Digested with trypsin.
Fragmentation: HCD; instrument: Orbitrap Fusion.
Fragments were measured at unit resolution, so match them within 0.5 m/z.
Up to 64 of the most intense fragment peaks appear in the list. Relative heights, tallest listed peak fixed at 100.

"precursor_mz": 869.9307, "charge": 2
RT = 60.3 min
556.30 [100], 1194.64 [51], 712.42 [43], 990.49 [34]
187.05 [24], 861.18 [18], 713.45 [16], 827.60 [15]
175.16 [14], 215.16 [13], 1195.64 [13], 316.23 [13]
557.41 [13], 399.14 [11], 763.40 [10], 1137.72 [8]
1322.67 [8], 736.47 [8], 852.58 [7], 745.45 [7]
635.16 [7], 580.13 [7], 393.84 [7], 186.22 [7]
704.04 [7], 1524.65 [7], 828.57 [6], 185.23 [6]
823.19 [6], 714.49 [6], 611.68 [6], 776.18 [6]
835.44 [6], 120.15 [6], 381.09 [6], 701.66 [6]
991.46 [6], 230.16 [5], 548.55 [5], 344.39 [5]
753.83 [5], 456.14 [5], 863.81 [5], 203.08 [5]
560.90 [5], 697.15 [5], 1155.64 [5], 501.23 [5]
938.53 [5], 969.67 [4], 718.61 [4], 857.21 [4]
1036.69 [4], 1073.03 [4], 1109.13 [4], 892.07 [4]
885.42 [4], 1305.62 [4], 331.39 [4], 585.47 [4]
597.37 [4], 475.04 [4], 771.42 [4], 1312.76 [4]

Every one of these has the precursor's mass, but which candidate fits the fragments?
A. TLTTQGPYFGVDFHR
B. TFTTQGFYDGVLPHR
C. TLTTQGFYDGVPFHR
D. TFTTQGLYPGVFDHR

Pick C, TLTTQGFYDGVPFHR.

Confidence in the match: high
What each peak is: Imm-F 120.15, y1 175.16, a2 187.05, b2 215.16, b3 316.23, b4-H2O 399.14, y4 556.30, y4 M+1 557.41, b6-NH3 585.47, y6 712.42, y6 M+1 713.45, y7 827.60, y7 M+1 828.57, prec-H2O 2+ 861.18, y8 990.49, y8 M+1 991.46, y9 1137.72, a11 1155.64, y10 1194.64, y10 M+1 1195.64, y11-NH3 1305.62, y11 1322.67, y13 1524.65